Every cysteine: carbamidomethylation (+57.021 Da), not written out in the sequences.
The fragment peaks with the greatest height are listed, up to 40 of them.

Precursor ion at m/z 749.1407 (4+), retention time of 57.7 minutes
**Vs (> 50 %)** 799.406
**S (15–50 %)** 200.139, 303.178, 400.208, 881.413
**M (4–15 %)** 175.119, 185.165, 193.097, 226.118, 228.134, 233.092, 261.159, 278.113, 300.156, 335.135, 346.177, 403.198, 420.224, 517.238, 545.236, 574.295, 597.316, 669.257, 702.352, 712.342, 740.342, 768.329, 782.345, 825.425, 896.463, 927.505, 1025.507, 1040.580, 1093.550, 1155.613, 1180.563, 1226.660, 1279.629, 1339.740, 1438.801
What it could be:
#1 GGLGYNIVSGGTDNHLVLADLKPQGVDGAR, 90%
PTMs: none
Theoretical neutral mass: 2992.5366 Da
Share of listed intensity explained: 65%
Bonds covered: 12 of 29
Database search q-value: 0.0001
Residues whose order the peaks leave open: G1-L3, G4-L16, G25-D27, G28-A29
Matched peaks: 175.119 [y1+], 200.139 [a3+], 226.118 [internal PQ], 228.134 [b3+], 278.113 [internal YN], 300.156 [internal LAD], 303.178 [y3+], 335.135 [internal GYN], 400.208 [y8++], 545.236 [b6-NH3+], 574.295 [y6+], 702.352 [y7+], 799.406 [y8+], 927.505 [y9+], 1025.507 [b21-NH3++], 1040.580 [y10+], 1155.613 [y11+], 1226.660 [y12+], 1339.740 [y13+], 1438.801 [y14+]
Probably co-isolated: QDTQEALDFFQR, charge 2, m/z 749.35; its peaks: 597.316 [y4+], 712.342 [y5+], 825.425 [y6+], 896.463 [y7+]

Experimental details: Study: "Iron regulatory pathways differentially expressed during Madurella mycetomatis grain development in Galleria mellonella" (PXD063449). Sampled organism(s): Madurella mycetomatis. Mycelia grown 7 days in iron-deplete medium, ground in liquid nitrogen, SDS lysis, FASP tryptic digest; 250 ng peptides on Dionex RSLCnano with Q Exactive, 2 h 13 min gradient, Top15 DDA; Proteome Discoverer search. Experimental condition: strain: MM55; material: mycelia; treatment: iron limitation; time: 7 days; medium: iron-deplete yeast nitrogen base with glucose and glutamine, pH 6.5; extract: SDS lysate, FASP tryptic digest. Proteins were subjected to digestion with trypsin. Precursors were fragmented using HCD; instrument: Q Exactive.